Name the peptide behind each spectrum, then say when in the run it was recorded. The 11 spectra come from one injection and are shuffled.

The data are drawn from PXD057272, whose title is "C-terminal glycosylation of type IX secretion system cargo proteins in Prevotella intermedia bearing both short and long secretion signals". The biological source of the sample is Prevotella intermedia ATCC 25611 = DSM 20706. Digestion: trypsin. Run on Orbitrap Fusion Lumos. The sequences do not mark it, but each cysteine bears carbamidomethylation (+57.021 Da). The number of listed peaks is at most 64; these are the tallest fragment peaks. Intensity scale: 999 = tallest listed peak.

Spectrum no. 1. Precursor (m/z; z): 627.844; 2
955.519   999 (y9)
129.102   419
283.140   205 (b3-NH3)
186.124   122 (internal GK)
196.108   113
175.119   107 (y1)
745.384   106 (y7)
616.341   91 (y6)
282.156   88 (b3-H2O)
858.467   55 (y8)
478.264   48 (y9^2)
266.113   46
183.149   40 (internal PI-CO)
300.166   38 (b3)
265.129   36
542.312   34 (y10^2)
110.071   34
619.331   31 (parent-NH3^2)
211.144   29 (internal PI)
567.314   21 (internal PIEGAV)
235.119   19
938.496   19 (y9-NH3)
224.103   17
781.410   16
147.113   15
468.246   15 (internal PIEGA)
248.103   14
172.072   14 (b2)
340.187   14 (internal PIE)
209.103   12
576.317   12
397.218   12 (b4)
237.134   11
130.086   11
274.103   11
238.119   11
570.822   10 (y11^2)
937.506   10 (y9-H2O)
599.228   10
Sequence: NGKPIEGAVVDR (99%)
Elution time: 22.8 minutes

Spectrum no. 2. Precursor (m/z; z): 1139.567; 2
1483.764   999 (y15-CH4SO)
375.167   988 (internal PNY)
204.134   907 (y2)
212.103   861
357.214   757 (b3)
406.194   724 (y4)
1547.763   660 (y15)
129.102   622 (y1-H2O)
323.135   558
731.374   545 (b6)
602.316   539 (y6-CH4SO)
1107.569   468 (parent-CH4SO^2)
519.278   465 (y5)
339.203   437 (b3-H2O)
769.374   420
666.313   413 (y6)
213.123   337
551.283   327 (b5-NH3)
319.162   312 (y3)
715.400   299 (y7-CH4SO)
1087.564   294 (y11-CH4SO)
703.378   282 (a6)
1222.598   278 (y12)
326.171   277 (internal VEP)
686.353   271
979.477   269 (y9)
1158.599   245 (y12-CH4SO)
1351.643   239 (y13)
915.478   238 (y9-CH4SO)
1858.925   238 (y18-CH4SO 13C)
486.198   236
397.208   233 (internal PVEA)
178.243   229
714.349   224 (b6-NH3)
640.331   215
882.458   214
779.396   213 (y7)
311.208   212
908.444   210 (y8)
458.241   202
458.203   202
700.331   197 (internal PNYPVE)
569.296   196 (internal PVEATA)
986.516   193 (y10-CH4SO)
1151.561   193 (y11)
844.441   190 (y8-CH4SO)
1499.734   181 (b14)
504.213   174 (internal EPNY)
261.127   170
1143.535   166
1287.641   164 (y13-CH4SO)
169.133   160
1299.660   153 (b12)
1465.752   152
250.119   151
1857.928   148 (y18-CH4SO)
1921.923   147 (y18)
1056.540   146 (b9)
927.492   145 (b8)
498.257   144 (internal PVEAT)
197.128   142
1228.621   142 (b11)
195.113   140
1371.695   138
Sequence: KVEPNYPVEATAAEIM[Oxidation]LSDGK (99%)
Elution time: 38.3 minutes

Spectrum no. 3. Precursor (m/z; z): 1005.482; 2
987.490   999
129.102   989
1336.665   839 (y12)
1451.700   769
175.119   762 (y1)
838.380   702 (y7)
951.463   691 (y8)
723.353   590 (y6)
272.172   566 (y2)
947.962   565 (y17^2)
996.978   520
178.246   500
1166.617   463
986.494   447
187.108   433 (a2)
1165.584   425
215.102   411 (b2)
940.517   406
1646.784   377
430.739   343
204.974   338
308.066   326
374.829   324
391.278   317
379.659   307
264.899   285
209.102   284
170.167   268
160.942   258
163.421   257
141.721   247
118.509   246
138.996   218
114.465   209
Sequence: DVTDKDGNTLLDEHGQPR (99%)
Elution time: 26.7 minutes

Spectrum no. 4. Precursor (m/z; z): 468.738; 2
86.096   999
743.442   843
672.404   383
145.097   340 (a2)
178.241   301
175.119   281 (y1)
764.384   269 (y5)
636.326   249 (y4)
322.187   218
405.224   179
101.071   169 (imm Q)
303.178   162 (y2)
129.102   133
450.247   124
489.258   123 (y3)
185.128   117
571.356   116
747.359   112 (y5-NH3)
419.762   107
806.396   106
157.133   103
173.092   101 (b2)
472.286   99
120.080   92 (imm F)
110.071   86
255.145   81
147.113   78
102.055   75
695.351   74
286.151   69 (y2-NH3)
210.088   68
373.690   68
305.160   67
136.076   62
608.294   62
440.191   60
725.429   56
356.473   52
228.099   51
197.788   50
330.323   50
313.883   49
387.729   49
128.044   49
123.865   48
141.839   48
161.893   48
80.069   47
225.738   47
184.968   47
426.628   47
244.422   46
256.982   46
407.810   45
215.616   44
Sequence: TAQFWQR (99%)
Elution time: 29.1 minutes

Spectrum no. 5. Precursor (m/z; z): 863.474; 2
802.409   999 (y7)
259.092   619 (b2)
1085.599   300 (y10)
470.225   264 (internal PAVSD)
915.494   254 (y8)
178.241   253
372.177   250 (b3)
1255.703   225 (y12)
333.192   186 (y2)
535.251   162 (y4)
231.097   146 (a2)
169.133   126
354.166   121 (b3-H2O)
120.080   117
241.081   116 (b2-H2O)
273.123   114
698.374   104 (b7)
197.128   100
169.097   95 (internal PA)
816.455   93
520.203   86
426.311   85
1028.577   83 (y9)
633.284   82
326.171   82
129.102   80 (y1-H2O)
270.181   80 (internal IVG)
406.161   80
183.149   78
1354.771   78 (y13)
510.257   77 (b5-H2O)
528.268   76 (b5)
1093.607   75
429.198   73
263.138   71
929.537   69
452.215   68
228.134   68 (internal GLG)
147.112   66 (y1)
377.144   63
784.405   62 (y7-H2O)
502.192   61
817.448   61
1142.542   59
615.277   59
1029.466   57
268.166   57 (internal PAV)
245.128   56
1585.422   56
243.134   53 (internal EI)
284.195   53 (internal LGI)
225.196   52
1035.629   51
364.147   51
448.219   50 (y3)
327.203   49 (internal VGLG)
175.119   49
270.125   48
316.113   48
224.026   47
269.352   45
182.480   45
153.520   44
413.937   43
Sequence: EEIVGLGIIPAVSDWK (99%)
Elution time: 55.3 minutes

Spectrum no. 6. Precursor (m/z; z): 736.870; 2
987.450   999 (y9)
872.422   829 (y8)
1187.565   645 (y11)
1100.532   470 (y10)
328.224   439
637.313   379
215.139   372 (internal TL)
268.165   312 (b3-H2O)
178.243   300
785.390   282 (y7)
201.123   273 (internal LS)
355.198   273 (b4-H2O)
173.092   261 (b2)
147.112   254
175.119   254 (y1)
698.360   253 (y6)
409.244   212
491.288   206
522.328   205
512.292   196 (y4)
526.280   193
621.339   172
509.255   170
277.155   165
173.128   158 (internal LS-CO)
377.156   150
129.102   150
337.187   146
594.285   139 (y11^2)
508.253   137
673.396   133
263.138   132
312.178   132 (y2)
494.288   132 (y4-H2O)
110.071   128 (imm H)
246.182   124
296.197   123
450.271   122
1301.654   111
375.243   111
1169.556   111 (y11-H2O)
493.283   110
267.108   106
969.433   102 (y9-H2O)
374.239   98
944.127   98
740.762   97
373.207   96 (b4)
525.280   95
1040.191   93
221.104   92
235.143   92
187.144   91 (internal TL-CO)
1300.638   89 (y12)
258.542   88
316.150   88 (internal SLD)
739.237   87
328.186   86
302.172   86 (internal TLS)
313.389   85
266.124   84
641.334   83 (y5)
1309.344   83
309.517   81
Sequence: ATLSLDSSGESLHR (99%)
Elution time: 28.9 minutes

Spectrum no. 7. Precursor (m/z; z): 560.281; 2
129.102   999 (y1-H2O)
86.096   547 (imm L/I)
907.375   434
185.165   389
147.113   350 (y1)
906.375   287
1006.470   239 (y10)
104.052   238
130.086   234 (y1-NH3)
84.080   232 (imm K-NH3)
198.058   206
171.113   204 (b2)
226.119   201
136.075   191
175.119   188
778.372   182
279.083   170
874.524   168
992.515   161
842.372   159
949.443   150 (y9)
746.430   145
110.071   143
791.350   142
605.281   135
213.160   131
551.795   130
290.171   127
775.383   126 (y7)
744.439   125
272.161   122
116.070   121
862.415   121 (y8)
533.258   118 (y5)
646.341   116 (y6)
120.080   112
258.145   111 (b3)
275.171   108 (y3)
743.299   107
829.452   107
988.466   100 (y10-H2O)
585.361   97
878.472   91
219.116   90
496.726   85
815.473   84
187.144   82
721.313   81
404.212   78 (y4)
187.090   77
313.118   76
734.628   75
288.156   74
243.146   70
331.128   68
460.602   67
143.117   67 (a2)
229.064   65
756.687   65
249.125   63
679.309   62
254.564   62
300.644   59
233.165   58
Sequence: LGSSEIEEGAK (99%)
Elution time: 24.0 minutes

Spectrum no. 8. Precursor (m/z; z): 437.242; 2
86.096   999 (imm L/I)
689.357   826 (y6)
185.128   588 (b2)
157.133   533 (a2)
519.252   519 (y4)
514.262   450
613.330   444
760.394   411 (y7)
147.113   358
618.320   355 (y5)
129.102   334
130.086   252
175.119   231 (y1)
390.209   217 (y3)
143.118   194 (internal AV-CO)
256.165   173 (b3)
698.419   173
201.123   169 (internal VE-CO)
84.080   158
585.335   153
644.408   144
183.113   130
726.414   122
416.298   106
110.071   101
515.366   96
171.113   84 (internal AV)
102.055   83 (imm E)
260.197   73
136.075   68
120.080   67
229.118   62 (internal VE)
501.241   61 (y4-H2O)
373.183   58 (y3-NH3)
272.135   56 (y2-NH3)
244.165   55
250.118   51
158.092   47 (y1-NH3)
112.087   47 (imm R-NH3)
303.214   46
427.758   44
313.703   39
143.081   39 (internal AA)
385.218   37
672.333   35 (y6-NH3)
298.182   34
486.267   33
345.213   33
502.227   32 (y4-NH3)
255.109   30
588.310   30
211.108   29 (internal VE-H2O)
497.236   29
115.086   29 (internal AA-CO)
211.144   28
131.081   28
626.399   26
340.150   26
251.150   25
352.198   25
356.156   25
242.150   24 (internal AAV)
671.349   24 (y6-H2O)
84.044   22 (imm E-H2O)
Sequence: LAAVETNR (99%)
Elution time: 21.4 minutes

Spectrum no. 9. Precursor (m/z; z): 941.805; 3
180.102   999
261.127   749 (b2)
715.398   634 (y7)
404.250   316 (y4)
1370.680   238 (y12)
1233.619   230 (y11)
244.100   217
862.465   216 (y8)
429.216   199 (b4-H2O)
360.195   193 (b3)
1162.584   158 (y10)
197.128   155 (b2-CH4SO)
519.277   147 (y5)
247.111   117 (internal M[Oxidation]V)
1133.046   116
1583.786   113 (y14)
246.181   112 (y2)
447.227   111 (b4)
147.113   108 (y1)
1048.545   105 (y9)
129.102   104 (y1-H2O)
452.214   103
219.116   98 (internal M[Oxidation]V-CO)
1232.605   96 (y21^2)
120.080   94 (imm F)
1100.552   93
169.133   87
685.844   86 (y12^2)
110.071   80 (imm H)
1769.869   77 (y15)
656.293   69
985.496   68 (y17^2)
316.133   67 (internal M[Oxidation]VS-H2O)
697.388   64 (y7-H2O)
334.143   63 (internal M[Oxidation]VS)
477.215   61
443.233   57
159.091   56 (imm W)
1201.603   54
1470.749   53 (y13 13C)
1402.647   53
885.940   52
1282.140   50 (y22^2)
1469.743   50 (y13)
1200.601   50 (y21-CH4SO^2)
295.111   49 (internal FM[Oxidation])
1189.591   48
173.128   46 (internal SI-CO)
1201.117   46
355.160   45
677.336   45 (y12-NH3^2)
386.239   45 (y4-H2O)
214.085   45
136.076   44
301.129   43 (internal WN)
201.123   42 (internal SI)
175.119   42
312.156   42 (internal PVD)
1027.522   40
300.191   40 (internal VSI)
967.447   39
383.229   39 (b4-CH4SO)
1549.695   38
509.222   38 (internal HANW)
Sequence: IM[Oxidation]VSIFM[Oxidation]SLWNVHANWFPVDGTVK (99%)
Elution time: 57.4 minutes

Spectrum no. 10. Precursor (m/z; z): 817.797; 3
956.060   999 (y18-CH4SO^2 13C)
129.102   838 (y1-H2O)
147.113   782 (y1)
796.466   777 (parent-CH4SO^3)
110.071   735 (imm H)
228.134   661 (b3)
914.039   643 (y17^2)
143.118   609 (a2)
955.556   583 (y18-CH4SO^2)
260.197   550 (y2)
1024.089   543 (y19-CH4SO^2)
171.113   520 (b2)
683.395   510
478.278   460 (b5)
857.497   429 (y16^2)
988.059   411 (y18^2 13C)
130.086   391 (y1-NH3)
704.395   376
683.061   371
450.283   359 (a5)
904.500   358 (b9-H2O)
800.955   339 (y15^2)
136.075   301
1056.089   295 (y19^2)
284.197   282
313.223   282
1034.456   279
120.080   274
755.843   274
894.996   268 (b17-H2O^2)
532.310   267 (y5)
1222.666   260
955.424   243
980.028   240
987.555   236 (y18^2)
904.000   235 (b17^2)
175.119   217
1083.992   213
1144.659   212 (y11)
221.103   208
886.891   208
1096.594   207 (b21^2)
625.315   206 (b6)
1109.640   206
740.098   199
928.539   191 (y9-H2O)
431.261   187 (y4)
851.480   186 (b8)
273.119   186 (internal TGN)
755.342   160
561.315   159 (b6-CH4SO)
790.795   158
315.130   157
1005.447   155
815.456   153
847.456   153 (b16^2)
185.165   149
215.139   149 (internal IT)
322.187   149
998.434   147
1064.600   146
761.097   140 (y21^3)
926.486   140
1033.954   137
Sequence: AVGIHM[Oxidation]IIATQRPTTSIITGNIK (99%)
Elution time: 36.8 minutes

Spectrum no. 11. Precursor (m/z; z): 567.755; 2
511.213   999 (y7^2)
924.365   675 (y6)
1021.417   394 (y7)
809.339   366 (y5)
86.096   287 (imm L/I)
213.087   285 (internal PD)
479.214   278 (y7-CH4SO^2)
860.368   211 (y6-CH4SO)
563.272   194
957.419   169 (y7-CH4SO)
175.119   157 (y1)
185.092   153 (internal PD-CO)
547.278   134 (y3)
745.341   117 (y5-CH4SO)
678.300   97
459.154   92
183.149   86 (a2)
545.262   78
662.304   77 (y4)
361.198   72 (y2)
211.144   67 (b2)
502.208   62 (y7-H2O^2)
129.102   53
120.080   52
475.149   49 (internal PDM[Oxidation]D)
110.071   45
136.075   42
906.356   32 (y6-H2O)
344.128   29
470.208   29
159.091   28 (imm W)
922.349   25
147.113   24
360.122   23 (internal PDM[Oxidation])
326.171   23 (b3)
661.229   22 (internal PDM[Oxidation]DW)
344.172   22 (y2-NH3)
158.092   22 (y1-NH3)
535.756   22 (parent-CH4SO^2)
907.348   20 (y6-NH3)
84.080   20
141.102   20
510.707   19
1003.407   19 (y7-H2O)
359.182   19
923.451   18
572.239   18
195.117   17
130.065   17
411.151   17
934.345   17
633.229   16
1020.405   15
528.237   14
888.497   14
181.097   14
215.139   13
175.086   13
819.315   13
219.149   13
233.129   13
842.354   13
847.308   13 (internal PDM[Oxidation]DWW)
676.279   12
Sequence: IPDM[Oxidation]DWWR (98%)
Elution time: 46.4 minutes